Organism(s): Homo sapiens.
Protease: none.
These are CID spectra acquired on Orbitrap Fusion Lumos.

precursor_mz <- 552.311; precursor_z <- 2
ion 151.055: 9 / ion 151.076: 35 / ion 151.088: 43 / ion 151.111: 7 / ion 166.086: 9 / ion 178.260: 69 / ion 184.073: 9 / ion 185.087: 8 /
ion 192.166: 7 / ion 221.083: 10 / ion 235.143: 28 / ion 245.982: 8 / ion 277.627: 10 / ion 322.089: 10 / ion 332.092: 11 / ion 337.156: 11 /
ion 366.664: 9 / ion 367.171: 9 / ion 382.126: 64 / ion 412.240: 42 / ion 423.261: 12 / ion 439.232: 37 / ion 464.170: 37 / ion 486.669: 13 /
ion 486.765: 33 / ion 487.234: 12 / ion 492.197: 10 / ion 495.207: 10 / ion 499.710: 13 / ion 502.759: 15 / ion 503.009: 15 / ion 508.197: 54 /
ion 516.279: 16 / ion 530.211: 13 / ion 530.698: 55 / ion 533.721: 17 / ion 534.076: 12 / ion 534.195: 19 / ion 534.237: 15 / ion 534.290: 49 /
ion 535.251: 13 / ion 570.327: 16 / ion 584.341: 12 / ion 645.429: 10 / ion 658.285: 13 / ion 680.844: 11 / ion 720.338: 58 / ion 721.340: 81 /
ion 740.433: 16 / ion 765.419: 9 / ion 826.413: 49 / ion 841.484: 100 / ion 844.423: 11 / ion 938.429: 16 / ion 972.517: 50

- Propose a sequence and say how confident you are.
  VYTGLFYKL 0.99

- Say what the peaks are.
  y3: 423.261
y4: 570.327
y6: 740.433
y7: 841.484
b5: 534.290
b7: 844.423
b8: 972.517
b8 2+: 486.765
y7-H2O 2+: 412.240
b5-H2O: 516.279
b7-H2O: 826.413
a2: 235.143
int(FYK): 439.232

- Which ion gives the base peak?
  That peak, m/z 841.484, is y7: the last 7 residues (TGLFYKL), charge 1+.

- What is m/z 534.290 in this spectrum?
  m/z 534.290 is assigned as b5, that is, the first 5 residues (VYTGL), charge 1+.